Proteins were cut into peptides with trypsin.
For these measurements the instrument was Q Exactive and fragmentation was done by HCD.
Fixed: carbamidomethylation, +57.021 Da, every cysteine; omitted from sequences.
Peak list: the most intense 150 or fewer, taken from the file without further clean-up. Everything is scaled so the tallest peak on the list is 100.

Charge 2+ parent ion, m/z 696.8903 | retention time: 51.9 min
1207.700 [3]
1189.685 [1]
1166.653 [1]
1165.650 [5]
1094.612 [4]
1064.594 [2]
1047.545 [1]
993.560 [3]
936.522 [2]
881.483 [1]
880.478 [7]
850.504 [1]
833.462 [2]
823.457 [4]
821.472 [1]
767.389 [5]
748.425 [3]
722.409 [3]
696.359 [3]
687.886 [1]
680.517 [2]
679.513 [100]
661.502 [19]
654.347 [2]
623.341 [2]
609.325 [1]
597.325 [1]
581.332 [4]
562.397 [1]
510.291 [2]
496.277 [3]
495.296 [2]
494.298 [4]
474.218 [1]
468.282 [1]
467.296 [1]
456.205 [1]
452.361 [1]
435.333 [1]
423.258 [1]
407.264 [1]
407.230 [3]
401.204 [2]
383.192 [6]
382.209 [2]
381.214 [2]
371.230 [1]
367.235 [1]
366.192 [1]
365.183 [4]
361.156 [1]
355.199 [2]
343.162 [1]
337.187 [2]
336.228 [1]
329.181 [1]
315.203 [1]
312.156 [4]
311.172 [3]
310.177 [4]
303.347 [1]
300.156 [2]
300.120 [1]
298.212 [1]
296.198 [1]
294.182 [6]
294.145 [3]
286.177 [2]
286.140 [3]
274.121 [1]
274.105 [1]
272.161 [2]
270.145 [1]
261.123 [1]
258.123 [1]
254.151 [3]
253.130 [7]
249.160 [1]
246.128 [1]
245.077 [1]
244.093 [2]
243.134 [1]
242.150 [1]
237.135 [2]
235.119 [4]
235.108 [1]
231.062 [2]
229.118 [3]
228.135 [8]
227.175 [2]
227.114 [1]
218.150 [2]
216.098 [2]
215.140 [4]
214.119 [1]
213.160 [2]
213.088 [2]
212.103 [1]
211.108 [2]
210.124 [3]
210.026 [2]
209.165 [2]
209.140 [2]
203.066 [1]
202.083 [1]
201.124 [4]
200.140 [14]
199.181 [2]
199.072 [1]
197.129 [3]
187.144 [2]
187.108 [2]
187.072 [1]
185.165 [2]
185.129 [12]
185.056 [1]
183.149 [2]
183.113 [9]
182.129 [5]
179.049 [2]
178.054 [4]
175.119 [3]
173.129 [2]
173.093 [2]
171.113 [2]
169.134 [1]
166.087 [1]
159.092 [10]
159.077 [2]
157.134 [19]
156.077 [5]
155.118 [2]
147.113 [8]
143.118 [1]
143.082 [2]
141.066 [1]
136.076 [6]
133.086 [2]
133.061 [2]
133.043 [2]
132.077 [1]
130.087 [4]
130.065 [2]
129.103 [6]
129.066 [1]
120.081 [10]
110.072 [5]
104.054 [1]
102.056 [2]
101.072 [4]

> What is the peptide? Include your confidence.
1. QVTALLADSSLFK: almost certain, 99%

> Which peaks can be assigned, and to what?
a_2 at 200.140 | F immonium at 120.081 | y_1 at 147.113 | b_2 at 228.135 | y_8 at 880.478 | y_1-H2O at 129.103 | b_4-NH3 at 383.192 | y_2 at 294.182 | y_11 at 1165.650 | y_7 at 767.389 | y_4 at 494.298 | b_3-NH3 at 312.156 | a_1 at 101.072 | y_1-NH3 at 130.087 | y_5 at 581.332 | b_2-H2O at 210.124 | y_9 at 993.560 | b_5-NH3 at 496.277 | int VTA-H2O at 254.151 | b_3-H2O at 311.172 | y_10 at 1064.594 | int VTA at 272.161 | b_2-NH3 at 211.108 | int LAD at 300.156 | b_4-H2O at 382.209 | int TAL at 286.177 | b_3 at 329.181 | y_3 at 407.264 | y_8 13C at 881.483 | prec-H2O++ at 687.886 | int ALL at 298.212 | int ADS at 274.105 | y_11 13C at 1166.653

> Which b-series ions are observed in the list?
b2 and b3.

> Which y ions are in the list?
y1, y2, y3, y4, y5, y7, y8, y9, y10 and y11.